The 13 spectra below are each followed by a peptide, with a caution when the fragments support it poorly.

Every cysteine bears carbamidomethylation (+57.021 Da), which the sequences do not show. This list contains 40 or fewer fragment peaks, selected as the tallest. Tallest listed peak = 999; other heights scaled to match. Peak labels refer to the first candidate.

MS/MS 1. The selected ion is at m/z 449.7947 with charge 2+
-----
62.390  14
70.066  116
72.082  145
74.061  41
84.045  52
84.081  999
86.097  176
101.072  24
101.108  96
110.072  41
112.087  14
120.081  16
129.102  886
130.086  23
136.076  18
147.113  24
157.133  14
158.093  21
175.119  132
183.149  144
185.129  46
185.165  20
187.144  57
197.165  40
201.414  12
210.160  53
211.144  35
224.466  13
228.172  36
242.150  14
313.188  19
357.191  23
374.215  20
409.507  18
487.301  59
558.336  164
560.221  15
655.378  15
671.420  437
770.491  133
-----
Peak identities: 72.082 V immonium, 84.045 Q-NH3 immonium, 84.081 K-NH3 immonium, 86.097 L/I immonium, 101.072 Q immonium, 101.108 a1, 112.087 R-NH3 immonium, 158.093 y1-NH3, 175.119 y1, 210.160 b2-H2O, 211.144 b2-NH3, 228.172 b2, 313.188 int. ALQ, 357.191 y3-NH3, 374.215 y3, 487.301 y4, 558.336 y5, 671.420 y6, 770.491 y7
Best candidate: KVLALQAR [near certain]
Cleavages seen: 6 of 7

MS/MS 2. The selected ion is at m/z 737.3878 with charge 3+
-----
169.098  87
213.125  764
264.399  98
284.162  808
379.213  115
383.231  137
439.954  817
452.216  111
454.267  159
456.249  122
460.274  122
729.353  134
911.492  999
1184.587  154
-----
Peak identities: 169.098 int. PA, 213.125 b2, 284.162 b3, 379.213 y7^2, 383.231 b4, 452.216 int. PGPAE, 454.267 b5, 456.249 y9^2, 460.274 y4, 729.353 b8, 911.492 y9, 1184.587 y12
Best candidate: (ac)-AVAVAM(ox)AGALIGSEPGPAEELAK [very likely]
Cleavages seen: 9 of 22

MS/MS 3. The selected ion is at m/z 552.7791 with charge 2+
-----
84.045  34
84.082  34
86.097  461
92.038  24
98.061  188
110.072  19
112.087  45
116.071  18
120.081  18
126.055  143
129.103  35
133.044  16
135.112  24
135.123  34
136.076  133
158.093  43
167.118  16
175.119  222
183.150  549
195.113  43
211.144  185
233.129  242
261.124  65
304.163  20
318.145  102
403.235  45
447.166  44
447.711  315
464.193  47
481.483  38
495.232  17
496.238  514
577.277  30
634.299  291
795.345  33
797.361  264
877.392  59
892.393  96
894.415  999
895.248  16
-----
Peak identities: 84.045 E-H2O immonium, 86.097 L/I immonium, 112.087 R-NH3 immonium, 133.044 C(cam) immonium, 136.076 Y immonium, 158.093 y1-NH3, 167.118 int. PP-CO, 175.119 y1, 183.150 a2, 195.113 int. PP, 211.144 b2, 233.129 int. PY-CO, 261.124 int. PY, 304.163 y2, 318.145 int. PYG, 447.166 y3-NH3, 447.711 y7^2, 464.193 y3, 496.238 y8^2, 577.277 y4, 634.299 y5, 797.361 y6, 877.392 y7-NH3, 894.415 y7
Best candidate: LPPYGLCER [near certain]
Cleavages seen: 8 of 8

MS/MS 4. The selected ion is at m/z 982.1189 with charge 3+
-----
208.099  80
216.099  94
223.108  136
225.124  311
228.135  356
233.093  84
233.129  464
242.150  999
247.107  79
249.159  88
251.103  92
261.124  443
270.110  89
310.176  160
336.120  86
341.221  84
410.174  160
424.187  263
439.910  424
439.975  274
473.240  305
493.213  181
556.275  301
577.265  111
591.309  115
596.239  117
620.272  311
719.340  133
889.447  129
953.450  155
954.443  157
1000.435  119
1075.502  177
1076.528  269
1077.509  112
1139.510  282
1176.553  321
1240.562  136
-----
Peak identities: 225.124 b2-NH3, 242.150 b2, 270.110 int. GDP, 310.176 y2, 336.120 int. YGD, 341.221 int. LNL, 410.174 int. VM(ox)Y, 424.187 int. PYY, 473.240 y3, 556.275 y4-CH4SO, 577.265 b5, 620.272 y4, 719.340 y5, 889.447 y7-CH4SO, 953.450 y7, 1000.435 b8, 1139.510 y9, 1176.553 y10-CH4SO, 1240.562 y10
Best candidate: LQYGDPYYSYLNLNTGESFVM(ox)YYK [very likely]
Cleavages seen: 10 of 23

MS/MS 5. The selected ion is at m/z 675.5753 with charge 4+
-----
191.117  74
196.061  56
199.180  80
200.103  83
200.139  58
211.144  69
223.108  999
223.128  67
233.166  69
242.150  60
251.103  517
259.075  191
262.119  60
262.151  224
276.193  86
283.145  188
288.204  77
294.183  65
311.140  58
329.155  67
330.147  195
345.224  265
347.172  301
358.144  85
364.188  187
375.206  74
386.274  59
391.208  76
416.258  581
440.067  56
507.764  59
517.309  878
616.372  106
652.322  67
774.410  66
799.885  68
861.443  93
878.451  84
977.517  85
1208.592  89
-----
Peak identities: 223.108 a2, 242.150 int. AGL, 251.103 b2, 262.119 int. FN, 288.204 y2, 345.224 y3, 364.188 b3, 391.208 int. PGHV, 416.258 y4, 517.309 y5, 616.372 y6, 652.322 int. PGHVNF, 799.885 y15^2, 1208.592 y11
Best candidate: SYLFNIM(ox)DTPGHVNFSDEVTAGLR [very likely]
Cleavages seen: 9 of 23

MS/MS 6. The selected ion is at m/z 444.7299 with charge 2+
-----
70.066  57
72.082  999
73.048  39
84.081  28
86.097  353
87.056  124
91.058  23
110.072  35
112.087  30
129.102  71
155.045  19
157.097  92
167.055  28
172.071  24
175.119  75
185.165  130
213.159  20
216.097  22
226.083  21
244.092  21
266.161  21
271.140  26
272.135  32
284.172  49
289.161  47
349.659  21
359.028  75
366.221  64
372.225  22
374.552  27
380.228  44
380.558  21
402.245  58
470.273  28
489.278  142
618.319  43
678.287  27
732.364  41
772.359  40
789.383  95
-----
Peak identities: 72.082 V immonium, 86.097 L/I immonium, 87.056 N immonium, 112.087 R-NH3 immonium, 129.102 a2, 157.097 b2, 172.071 int. GN, 175.119 y1, 216.097 int. NE-CO, 226.083 int. NE-H2O, 244.092 int. NE, 271.140 b3, 272.135 y2-NH3, 289.161 y2, 402.245 y3, 489.278 y4, 618.319 y5, 732.364 y6, 772.359 y7-NH3, 789.383 y7
Best candidate: VGNESLNR [near certain]
Cleavages seen: 7 of 7

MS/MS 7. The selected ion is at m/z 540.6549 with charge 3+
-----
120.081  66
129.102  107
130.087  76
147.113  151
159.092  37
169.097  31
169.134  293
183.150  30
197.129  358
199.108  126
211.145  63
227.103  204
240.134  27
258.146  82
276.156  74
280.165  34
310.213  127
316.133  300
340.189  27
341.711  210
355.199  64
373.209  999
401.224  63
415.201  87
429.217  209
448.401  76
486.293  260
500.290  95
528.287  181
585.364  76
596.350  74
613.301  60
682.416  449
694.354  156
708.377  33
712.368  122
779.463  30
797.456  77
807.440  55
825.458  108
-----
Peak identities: 129.102 y1-H2O, 130.087 y1-NH3, 147.113 y1, 169.097 int. PA, 169.134 a2, 183.150 int. LP-CO, 197.129 b2, 199.108 int. PE-CO, 211.145 int. LP, 227.103 int. PE, 258.146 y2-H2O, 276.156 y2, 310.213 int. LPV, 316.133 int. PAM(ox), 340.189 int. LPE, 341.711 y6^2, 355.199 y3-H2O, 373.209 y3, 415.201 b4, 429.217 int. PAM(ox)L, 486.293 y4, 500.290 a5, 528.287 b5, 585.364 y5, 613.301 int. PAM(ox)LPS, 682.416 y6, 694.354 b7-H2O, 712.368 b7, 797.456 a8, 807.440 b8-H2O, 825.458 b8
Best candidate: VPAM(ox)LPSLLPVLPEK [near certain]
Cleavages seen: 11 of 14

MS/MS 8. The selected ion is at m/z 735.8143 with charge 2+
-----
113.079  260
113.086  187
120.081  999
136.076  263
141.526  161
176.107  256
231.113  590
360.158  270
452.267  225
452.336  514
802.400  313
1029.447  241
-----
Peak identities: 231.113 b2, 360.158 b3
Best candidate: VMEMEPETM(ox)ETK [long shot] or VMEM(ox)EPETMETK [long shot]

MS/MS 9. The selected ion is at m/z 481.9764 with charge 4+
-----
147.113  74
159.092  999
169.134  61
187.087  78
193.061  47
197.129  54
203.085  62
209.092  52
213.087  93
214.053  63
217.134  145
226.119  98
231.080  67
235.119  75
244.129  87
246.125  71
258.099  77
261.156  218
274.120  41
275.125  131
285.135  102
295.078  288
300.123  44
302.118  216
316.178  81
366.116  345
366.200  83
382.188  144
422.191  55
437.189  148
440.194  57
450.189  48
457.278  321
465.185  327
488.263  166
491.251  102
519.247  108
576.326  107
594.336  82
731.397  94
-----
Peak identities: 147.113 y1, 159.092 W immonium, 169.134 int. VP-CO, 197.129 int. VP, 213.087 int. PD, 231.080 b2-CH4SO, 235.119 int. HP, 244.129 y2-NH3, 246.125 int. SW-CO, 261.156 y2, 274.120 int. SW, 275.125 int. HH, 285.135 int. FH, 295.078 b2, 302.118 b3-CH4SO, 366.116 b3, 366.200 y6^2, 382.188 int. PFH, 422.191 int. FHH, 437.189 a4, 457.278 y4, 465.185 b4, 488.263 y8^2, 519.247 int. PFHH, 594.336 y5, 731.397 y6
Best candidate: M(ox)M(ox)AVPDSWPFHHPVNK [near certain]
Cleavages seen: 9 of 15

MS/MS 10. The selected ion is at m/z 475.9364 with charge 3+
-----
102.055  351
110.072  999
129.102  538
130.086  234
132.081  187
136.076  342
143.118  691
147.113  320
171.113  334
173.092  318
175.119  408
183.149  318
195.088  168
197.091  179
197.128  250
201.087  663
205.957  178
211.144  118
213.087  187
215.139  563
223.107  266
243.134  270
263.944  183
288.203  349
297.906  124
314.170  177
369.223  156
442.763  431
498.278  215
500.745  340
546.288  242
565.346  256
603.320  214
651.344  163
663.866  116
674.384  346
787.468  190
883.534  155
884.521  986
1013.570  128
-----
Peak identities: 102.055 E immonium, 110.072 H immonium, 175.119 y1, 288.203 y2, 442.763 y7^2, 498.278 y8-H2O^2, 884.521 y7, 1013.570 y8
Best candidate: ADILEMTVKHLR [very likely]
Cleavages seen: 4 of 11

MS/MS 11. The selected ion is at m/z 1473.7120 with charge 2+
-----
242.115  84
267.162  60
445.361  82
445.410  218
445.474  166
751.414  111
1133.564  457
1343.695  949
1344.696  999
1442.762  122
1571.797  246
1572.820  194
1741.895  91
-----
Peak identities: 242.115 b3-H2O, 1133.564 y10, 1343.695 y12, 1344.696 y12 13C, 1442.762 y13, 1571.797 y14, 1741.895 y16
Best candidate: ASTATAEETDIDAVEVPLPGNDVLEFSR [toss-up]

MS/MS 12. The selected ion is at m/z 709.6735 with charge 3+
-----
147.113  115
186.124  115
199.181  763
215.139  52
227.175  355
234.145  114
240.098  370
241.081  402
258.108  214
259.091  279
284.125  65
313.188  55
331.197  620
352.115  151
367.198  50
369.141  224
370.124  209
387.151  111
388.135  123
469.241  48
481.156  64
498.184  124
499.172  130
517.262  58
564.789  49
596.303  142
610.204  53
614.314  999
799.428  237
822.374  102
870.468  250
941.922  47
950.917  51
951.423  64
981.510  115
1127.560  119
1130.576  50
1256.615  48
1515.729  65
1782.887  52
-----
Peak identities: 147.113 y1, 186.124 int. GK, 199.181 a2, 227.175 b2, 234.145 y2, 240.098 int. EQ-H2O, 241.081 int. EE-H2O, 258.108 int. EQ, 259.091 int. EE, 284.125 int. PGE, 313.188 y3-H2O, 331.197 y3, 369.141 int. EQE-H2O, 370.124 int. EEE-H2O, 387.151 int. EQE, 388.135 int. EEE, 517.262 y5, 614.314 y6, 799.428 y8, 822.374 y15^2, 870.468 y9, 941.922 y17-H2O^2, 950.917 y17^2, 951.423 y17^2 13C, 1127.560 y11, 1256.615 y12
Best candidate: ILEQEEEEEQAGKPGEPSK [near certain]
Cleavages seen: 11 of 18

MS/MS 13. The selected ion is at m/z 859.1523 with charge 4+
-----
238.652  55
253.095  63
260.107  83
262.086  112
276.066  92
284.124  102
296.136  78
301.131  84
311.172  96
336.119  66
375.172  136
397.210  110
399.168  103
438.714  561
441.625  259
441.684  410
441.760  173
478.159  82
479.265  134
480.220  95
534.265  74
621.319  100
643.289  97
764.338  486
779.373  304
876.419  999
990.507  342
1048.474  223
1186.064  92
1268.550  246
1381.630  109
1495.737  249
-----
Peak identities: 260.107 int. CV, 262.086 int. M(ox)N, 276.066 int. DC, 296.136 int. SAH, 301.131 int. HY, 311.172 b3-CH4SO, 336.119 int. YGD, 375.172 b3, 397.210 y3, 399.168 int. PDW, 438.714 y8^2, 478.159 int. M(ox)NTD, 480.220 int. PSSAH, 534.265 y4, 764.338 int. PDWLHD, 779.373 y7, 876.419 y8, 1048.474 y10, 1186.064 y21^2, 1268.550 y12, 1381.630 y13
Best candidate: NLM(ox)NTDCVVPDWLHDIILGYGDPSSAHYSK [very likely]
Cleavages seen: 9 of 29

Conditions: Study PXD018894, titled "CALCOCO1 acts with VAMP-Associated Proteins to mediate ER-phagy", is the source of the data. This one is from Homo sapiens. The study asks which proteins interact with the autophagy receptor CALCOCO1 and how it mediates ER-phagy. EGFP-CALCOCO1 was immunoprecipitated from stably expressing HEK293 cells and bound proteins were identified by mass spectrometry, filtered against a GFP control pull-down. Recorded for this sample: strain: Flp-In T-REx HEK293; material: cell lysate; genotype: stable expression of EGFP-CALCOCO1; treatment: bait: EGFP-CALCOCO1; extract: GFP immunoprecipitate. The proteins underwent trypsin digestion. For these measurements the instrument was Q Exactive and fragmentation was done by HCD.